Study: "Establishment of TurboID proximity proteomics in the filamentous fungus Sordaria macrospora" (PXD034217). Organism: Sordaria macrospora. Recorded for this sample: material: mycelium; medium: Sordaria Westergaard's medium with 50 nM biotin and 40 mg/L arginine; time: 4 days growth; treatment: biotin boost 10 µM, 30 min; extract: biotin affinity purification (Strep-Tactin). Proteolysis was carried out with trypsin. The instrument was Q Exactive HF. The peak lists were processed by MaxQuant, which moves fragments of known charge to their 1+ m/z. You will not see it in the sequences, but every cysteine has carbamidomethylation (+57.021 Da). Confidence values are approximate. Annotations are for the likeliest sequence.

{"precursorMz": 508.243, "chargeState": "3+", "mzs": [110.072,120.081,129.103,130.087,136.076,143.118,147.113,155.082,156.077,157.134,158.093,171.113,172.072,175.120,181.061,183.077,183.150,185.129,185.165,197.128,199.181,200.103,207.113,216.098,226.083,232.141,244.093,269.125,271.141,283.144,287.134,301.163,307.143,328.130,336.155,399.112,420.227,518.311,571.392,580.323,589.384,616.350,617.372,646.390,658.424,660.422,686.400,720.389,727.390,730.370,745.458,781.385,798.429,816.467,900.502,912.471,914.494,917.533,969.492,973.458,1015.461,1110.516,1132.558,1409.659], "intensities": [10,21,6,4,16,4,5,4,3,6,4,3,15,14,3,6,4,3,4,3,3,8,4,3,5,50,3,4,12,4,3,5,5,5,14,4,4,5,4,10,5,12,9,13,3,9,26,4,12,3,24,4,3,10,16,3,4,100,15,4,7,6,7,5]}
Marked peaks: 120.081 Imm-F, 136.076 Imm-Y, 158.093 y1-NH3, 175.120 y1, 216.098 a2, 226.083 b2-H2O, 244.093 b2, 580.323 y4, 727.390 y5, 798.429 y6, 912.471 y7, 969.492 y8, 1132.558 y9
Likeliest peptide: ENFYGNAFYNKR
Reliability: 0.99
Molecular formula: C70H95N19O20; Theoretical neutral mass: 1521.7001 Da; Intensity explained: 19%; Species: Sordaria macrospora; Observed mass: 1521.707 Da; Order taken from the database: E1-N2, Y9-K11